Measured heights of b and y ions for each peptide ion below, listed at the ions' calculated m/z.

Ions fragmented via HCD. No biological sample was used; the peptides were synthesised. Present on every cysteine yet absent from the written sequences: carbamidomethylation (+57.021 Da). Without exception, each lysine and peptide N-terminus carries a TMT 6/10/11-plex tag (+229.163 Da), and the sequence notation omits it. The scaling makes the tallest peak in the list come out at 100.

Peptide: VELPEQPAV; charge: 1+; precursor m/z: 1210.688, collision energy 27
286.176 4 y3
329.239 7 b1
414.235 2 y4
458.281 25 b2
571.365 93 b3
640.330 24 y6
668.418 4 b4
753.414 8 y7
797.461 26 b5
882.457 2 y8
925.519 100 b6
1022.572 3 b7
1093.609 12 b8

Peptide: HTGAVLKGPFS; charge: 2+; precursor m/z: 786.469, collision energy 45
253.118 5 y2
350.171 5 y3
367.229 82 b1
407.193 5 y4
468.277 25 b2
525.298 44 b3
583.377 6 b7++
596.335 100 b4
611.887 3 b8++
695.404 55 b5
764.450 25 y5
808.488 22 b6
877.534 13 y6
976.603 4 y7
1047.640 2 y8
1104.661 3 y9
1205.709 3 y10

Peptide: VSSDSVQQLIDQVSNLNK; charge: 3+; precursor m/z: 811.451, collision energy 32
329.239 4 b1
376.276 32 y1
490.319 55 y2
603.403 20 y3
618.330 8 b4
705.362 23 b5
717.446 23 y4
804.478 100 y5
903.546 21 y6
932.489 32 b7
1031.605 10 y7
1060.547 31 b8
1146.632 27 y8
1173.631 25 b9
1259.716 13 y9
1286.715 14 b10
1401.742 7 b11

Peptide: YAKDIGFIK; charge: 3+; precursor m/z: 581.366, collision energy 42
376.276 60 y1
393.234 26 b1
411.268 6 b3++
464.271 14 b2
468.781 100 b4++
489.360 20 y2
525.323 9 b5++
553.834 25 b6++
627.368 22 b7++
636.428 12 y3
639.913 6 y7++
675.431 18 y8++
683.910 5 b8++
693.450 36 y4
806.534 25 y5
821.529 2 b3
921.561 9 y6
936.555 8 b4
1049.640 1 b5
1106.661 3 b6
1253.729 3 b7

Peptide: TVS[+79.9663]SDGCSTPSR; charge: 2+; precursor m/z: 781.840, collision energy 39
175.119 43 y1
262.151 5 y2
331.218 51 b1
359.204 34 y3
430.286 18 b2
460.251 9 y4
547.283 5 y5
764.336 100 y7
879.362 8 y8
966.395 10 y9

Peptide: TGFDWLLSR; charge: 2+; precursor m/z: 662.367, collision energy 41
175.119 40 y1
262.151 10 y2
331.218 9 b1
375.235 6 y3
388.239 8 b2
488.319 6 y4
535.308 9 b3
650.335 100 b4
674.398 66 y5
789.425 3 y6
836.414 36 b5
936.494 2 y7
949.498 16 b6
993.515 8 y8
1062.582 2 b7

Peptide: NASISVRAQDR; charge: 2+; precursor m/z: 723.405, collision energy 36
175.119 52 y1
290.146 1 y2
344.213 10 b1
415.250 6 b2
418.204 1 y3
479.288 3 b7++
489.242 4 y4
502.282 6 b3
516.283 2 y9++
551.802 1 y10++
578.835 3 b9++
615.366 6 b4
636.349 100 b10++
702.398 25 b5
801.467 3 b6
944.527 1 y8
957.568 3 b7
1031.559 1 y9
1156.664 2 b9
1271.691 46 b10

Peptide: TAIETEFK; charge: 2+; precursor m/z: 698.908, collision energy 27
331.218 92 b1
376.276 74 y1
402.255 100 b2
515.339 96 b3
523.344 94 y2
644.382 87 b4
652.387 31 y3
745.429 30 b5
753.434 83 y4
874.472 51 b6
882.477 65 y5
995.561 35 y6
1021.540 20 b7
1066.598 36 y7